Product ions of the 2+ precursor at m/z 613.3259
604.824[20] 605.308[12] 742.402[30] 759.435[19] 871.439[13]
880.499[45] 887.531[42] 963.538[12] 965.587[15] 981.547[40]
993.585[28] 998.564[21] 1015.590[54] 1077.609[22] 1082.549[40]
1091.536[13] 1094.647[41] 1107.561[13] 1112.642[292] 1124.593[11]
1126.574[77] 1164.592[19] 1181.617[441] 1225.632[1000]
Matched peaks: 742.402 [y6+] | 871.439 [y7+ +E] | 1124.593 [y9+ +PR] | 1107.561 [y9-NH3+] | 1091.536 [b9-NH3+] | 604.824 [precursor-NH3++]
Putative peptide: TPREPNRWAV
Estimated probability: 90%
Bonds covered: 3 of 9
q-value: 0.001
Source protein: Sodium- and chloride-dependent taurine transporter (SLC6A6, P31641)
Location: 581-590
Order taken from the database: P2-R3, P5-V10
Probably co-isolated: IPQKQREITL, charge 2, m/z 613.37; its peaks: 759.435 [y6+] | 880.499 [b7+] | 887.531 [y7+] | 993.585 [b8+] | 1015.590 [y8+] | 1112.642 [y9+]

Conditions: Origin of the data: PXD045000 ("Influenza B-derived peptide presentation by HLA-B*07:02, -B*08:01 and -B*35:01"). Species: Homo sapiens. Experimental condition: strain: C1R.B*07:02; material: B-lymphoblastoid cells; genotype: transfected with HLA-B*07:02; treatment: uninfected; extract: HLA class I peptides immunopurified with W6/32 antibody; fraction: pool 5. Data were acquired on peptides that had not been treated with a protease. The instrument in this experiment was Q Exactive.